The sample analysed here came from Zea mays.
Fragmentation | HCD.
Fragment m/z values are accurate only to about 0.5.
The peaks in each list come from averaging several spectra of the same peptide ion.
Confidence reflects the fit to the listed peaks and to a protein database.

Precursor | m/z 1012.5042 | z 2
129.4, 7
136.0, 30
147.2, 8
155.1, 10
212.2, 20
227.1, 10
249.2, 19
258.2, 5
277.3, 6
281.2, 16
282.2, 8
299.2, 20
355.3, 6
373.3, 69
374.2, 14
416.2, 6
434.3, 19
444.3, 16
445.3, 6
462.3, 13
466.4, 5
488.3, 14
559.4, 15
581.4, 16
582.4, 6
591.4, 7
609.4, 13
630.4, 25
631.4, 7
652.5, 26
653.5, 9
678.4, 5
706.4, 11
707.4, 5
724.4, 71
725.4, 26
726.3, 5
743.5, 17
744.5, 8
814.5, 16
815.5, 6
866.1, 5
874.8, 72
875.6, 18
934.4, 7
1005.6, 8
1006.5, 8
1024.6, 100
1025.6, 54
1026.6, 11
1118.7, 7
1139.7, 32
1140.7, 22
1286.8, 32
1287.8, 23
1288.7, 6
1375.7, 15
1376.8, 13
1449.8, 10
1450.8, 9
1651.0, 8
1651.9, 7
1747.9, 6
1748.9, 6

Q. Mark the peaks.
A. y10 at 1024.6; y17^2+ at 874.8; y3 at 373.3; y10 M+1 at 1025.6; y11 at 1139.7; y12 at 1286.8; y6 at 630.4; y12 M+1 at 1287.8; y11 M+1 at 1140.7; a2 at 249.2; y7 at 743.5; y8 at 814.5; y5 at 559.4; y4 or b5 at 488.3; y13 at 1449.8; y13 M+1 at 1450.8; y1 at 147.2; y16 at 1651.0; y7 M+1 at 744.5; b16 at 1651.9; y6 M+1 at 631.4; b2 at 277.3; y17 at 1747.9; y8 M+1 at 815.5; y3-H2O at 355.3; y2-H2O at 258.2

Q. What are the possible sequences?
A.
1. LYPGGSYFDPLALAADPEK: confident, 99%

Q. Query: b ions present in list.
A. b2 and b16.

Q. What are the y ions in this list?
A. y1, y3, y5, y6, y7, y8, y10, y11, y12, y13, y16 and y17.

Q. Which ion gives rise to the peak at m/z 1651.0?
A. The signal at m/z 1651.0 corresponds to y16, namely the last 16 residues (GGSYFDPLALAADPEK), charge 1+.

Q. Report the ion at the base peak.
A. m/z 1024.6 is y10: the last 10 residues (PLALAADPEK), charge 1+.